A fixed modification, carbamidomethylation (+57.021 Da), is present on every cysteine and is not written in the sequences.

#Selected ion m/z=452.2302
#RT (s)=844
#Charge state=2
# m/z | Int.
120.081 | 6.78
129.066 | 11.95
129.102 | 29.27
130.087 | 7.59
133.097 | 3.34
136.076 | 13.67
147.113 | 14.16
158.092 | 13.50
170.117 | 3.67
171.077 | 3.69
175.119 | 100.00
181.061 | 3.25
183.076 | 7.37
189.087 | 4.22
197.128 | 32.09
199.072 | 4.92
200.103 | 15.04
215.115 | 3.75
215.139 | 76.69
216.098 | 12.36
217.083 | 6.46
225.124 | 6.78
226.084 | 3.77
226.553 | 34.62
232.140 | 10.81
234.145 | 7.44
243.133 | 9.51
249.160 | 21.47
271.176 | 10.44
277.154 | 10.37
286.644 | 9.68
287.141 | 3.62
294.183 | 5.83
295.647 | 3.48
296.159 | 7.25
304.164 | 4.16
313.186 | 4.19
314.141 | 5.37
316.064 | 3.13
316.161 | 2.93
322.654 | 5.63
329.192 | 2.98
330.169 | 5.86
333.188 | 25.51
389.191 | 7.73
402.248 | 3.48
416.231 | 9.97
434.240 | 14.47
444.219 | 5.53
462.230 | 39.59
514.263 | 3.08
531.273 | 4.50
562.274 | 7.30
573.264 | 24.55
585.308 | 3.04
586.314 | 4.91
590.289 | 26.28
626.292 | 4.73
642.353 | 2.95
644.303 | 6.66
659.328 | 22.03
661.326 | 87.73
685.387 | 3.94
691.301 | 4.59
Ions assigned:
y1 +R	175.119
y2 +G	232.140
y3 +T	333.188
y4 +E	462.230
y5 +Q	590.289
y5 2+	295.647
y6 +A	661.326
b2 +EI	243.133
y1-NH3	158.092
y2-NH3	215.115
y3-NH3	316.161
y4-H2O	444.219
y5-NH3	573.264
y5-H2O 2+	286.644
y6-NH3	644.303
y6-NH3 2+	322.654
b2-H2O	225.124
b3-H2O	296.159
a2	215.139
internal-AQ	200.103
internal-IAQ	313.186
Ranking:
* EIAQETGR	high
Modified residues: none; Precursor error: +0.1 ppm; Share of listed intensity explained: 56%; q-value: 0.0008; Protein: ATPase family protein associated with various cellular activities (AAA) (Ferpe_1504, H9UDI0); Position in protein: 37-44; Residues whose order the peaks leave open: E1-I2

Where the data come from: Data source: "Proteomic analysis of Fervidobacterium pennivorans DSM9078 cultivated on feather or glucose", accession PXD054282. Sample from Fervidobacterium pennivorans DSM 9078. Experimental condition: strain: DSM 9078; genome: CP003260. Digested with trypsin. MS used: Orbitrap Exploris 480.